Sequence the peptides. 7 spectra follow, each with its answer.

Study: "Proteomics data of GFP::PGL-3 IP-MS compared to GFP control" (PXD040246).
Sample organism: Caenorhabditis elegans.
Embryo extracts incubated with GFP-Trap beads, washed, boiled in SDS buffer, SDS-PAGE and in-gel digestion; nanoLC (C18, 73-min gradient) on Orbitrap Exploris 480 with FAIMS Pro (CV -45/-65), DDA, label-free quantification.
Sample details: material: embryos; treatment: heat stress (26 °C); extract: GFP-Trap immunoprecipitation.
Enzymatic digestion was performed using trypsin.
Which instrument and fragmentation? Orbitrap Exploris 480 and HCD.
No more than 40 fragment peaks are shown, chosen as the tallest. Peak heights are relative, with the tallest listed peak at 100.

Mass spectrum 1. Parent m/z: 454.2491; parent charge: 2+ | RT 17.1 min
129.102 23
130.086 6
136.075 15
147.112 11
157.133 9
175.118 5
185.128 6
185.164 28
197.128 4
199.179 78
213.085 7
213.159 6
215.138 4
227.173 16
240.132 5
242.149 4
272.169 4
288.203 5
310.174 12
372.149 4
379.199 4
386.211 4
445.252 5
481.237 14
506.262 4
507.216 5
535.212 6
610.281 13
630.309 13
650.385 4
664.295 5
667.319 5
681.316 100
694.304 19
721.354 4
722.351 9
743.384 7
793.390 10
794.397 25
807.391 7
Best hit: IIAEGNYK
Conf.: almost certain, 99%
Modified residues: none; Theoretical neutral mass: 906.4811 Da
Assignments: 681.316: y6, 199.179: a2, 794.397: y7, 129.102: y1-H2O, 227.173: b2, 136.075: imm Y, 481.237: y4, 610.281: y5, 310.174: y2, 147.112: y1, 157.133: int(IA-CO), 130.086: y1-NH3, 185.128: int(IA), 664.295: y6-NH3, 372.149: int(AEGN)

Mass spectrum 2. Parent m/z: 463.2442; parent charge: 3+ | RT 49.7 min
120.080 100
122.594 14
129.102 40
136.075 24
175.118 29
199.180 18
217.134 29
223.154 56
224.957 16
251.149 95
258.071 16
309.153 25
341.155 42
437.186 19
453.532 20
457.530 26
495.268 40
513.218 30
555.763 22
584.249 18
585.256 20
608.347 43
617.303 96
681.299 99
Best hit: HIPFIVPFM(ox)DR
Conf.: almost certain, 99%
Modified residues: oxidation on M9; Theoretical neutral mass: 1386.7118 Da
Assignments: 120.080: imm F, 681.299: y5, 617.303: y5-CH4SO, 251.149: b2, 223.154: a2, 608.347: b5, 341.155: y5^2+, 495.268: b4, 175.118: y1, 309.153: y5-CH4SO^2+, 437.186: y3, 584.249: y4

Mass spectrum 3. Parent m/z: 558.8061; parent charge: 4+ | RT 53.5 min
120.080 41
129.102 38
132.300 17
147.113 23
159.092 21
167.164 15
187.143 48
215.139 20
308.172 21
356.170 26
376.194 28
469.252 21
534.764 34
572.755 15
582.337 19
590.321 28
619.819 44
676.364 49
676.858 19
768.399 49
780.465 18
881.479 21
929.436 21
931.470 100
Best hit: AFHLLADLLAVHPDSDELKK
Conf.: highly likely, 90%
Modified residues: none; Theoretical neutral mass: 2231.1950 Da
Assignments: 931.470: y8, 676.364: y12^2+, 768.399: b7, 619.819: y11^2+, 120.080: imm F, 129.102: y1-H2O, 534.764: y9^2+, 356.170: b3, 147.113: y1, 308.172: y5-NH3^2+, 881.479: b8, 469.252: b4, 582.337: b5

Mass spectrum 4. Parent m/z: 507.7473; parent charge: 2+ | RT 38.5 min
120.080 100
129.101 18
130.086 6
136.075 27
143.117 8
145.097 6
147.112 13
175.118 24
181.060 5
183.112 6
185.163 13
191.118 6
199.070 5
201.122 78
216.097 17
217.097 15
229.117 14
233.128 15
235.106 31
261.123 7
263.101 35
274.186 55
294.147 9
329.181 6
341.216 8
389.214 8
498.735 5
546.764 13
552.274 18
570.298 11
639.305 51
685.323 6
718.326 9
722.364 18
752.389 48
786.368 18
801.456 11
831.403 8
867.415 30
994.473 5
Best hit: FDLSYDVR
Conf.: almost certain, 99%
Modified residues: none; Theoretical neutral mass: 1013.4818 Da
Assignments: 120.080: imm F, 201.122: int(LS), 274.186: y2, 639.305: y5, 752.389: y6, 263.101: b2, 235.106: a2, 867.415: y7, 136.075: imm Y, 175.118: y1, 552.274: y4, 229.117: int(DL), 389.214: y3, 183.112: int(LS-H2O), 498.735: p-H2O^2+

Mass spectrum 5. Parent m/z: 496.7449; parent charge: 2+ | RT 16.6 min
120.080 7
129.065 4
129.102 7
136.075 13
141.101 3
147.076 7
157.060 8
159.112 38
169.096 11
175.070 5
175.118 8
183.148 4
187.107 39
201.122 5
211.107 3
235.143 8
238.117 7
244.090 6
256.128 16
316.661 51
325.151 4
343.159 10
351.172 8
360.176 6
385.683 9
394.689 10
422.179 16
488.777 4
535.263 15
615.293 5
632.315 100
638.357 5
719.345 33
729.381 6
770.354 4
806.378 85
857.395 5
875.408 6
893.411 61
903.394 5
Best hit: VSSSPLSC(cam)R
Conf.: almost certain, 99%
Modified residues: carbamidomethylation on C8; Theoretical neutral mass: 991.4757 Da
Assignments: 632.315: y5, 806.378: y7, 893.411: y8, 316.661: y5^2+, 187.107: b2, 159.112: a2, 719.345: y6, 256.128: b3-H2O, 422.179: y3, 535.263: y4, 169.096: b2-H2O, 394.689: y7-H2O^2+, 343.159: b4-H2O, 351.172: y6-H2O^2+, 157.060: int(SS-H2O), 175.118: y1, 147.076: int(SS-CO), 360.176: y6^2+, 201.122: int(LS), 615.293: y5-NH3, 175.070: int(SS)

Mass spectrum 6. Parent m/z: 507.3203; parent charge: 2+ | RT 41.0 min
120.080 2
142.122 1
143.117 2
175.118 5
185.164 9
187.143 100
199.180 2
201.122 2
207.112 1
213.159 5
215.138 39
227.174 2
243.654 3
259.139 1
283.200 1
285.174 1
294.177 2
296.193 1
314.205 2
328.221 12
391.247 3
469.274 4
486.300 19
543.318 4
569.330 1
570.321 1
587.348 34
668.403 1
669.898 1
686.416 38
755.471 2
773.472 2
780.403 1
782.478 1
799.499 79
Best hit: TILVTPLTR
Conf.: almost certain, 99%
Modified residues: none; Theoretical neutral mass: 1012.6281 Da
Assignments: 187.143: a2, 799.499: y7, 215.138: b2, 686.416: y6, 587.348: y5, 486.300: y4, 328.221: b3, 185.164: int(LV-CO), 213.159: int(LV), 175.118: y1, 469.274: y4-NH3, 391.247: y7-H2O^2+, 243.654: y4^2+, 314.205: int(LVT), 294.177: y5^2+, 199.180: int(IL-CO), 227.174: int(IL), 201.122: int(VT), 259.139: y2-NH3, 782.478: y7-NH3, 570.321: y5-NH3, 668.403: y6-H2O, 285.174: y5-H2O^2+, 296.193: int(LVT-H2O)

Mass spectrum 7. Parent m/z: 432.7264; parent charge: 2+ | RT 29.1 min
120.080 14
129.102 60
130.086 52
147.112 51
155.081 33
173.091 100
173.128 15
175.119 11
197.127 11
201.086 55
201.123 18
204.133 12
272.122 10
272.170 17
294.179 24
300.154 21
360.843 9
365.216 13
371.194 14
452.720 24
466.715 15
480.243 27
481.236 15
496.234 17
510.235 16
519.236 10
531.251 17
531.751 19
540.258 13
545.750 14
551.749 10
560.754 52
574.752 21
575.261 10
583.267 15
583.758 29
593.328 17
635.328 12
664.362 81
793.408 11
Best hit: AEALDAFK
Conf.: almost certain, 99%
Modified residues: none; Theoretical neutral mass: 863.4389 Da
Assignments: 173.091: a2, 664.362: y6, 129.102: y1-H2O, 201.086: b2, 130.086: y1-NH3, 147.112: y1, 480.243: y4, 294.179: y2, 300.154: int(ALD), 593.328: y5, 120.080: imm F, 365.216: y3, 793.408: y7, 272.122: b3